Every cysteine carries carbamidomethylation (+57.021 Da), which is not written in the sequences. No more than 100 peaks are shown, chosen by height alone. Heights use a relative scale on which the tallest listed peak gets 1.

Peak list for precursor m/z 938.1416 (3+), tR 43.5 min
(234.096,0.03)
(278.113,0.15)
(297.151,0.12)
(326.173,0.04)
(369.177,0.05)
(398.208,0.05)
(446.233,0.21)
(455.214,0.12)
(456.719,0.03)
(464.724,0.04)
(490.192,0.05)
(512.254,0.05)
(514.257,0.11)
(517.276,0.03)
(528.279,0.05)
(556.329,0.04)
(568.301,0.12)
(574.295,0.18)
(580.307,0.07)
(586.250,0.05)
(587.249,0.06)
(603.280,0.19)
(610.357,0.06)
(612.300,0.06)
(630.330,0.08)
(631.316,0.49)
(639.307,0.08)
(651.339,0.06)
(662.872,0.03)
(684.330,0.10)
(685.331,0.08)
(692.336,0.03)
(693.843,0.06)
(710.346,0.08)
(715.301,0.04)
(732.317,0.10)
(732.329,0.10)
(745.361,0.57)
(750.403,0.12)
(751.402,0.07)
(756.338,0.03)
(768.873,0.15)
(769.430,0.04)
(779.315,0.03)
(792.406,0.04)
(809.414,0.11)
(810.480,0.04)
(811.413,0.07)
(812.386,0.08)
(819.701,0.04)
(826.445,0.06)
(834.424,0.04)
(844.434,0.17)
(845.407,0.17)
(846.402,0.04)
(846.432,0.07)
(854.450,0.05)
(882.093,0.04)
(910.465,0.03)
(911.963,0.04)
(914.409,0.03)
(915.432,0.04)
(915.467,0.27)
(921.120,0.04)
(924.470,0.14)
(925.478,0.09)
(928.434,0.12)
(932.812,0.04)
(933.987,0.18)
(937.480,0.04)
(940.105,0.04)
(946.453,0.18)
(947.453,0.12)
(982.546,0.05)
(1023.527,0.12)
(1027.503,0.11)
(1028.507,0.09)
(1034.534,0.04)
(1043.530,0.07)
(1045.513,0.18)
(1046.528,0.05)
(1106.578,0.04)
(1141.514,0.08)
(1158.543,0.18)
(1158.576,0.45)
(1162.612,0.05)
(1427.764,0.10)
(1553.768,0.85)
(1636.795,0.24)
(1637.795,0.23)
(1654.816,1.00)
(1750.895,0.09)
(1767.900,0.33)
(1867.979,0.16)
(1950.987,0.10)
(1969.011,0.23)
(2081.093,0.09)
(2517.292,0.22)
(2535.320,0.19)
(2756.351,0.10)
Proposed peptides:
- YNPDIEITVITPAQVDQAVNGGAGVDR (prob. 0.99)
Molecular formula: C121H194N34O43
Share of listed intensity explained: 68%
Backbone bonds with an ion: 19 of 26
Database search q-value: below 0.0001
From protein: Glycosyltransferase (CCNA_00466, A0A0H3C5G9)
Organism: Caulobacter vibrioides
Peak labels:
- y17, 1654.816
- y16, 1553.768
- y8, 745.361
- y7, 631.316
- y18, 1767.900
- y10, 915.467
- y17-H2O, 1636.795
- y17-H2O M+1, 1637.795
- b18, 1969.011
- y25-H2O, 2517.292
- y4, 446.233
- b5, 603.280
- y25, 2535.320
- y12, 1158.543
- y19++, 933.987
- y6, 574.295
- b9, 1045.513
- b8, 946.453
- b7, 845.407
- y9, 844.434
- y16-NH3++, 768.873
- b2, 278.113
- b8-H2O, 928.434
- int. PDIE, 455.214
- int. PDIEI, 568.301
- b8 M+1, 947.453
- b9-H2O, 1027.503
- b6, 732.317
- b18-H2O, 1950.987
- b13, 1427.764
- y14-H2O++, 684.330
- y21, 2081.093
- b9-H2O M+1, 1028.507
- y18-NH3, 1750.895
- int. PAQVDQ, 639.307
- y12-NH3, 1141.514
- y11, 1043.530
- b5-NH3, 586.250
- b4, 490.192
- b6-NH3, 715.301
- int. PDI, 326.173
- y5, 517.276

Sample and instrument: Origin (species): Caulobacter vibrioides NA1000. Conditions of this sample: strain: NA1000; material: whole cells. Proteins were cut into peptides with trypsin. MS used: timsTOF Pro.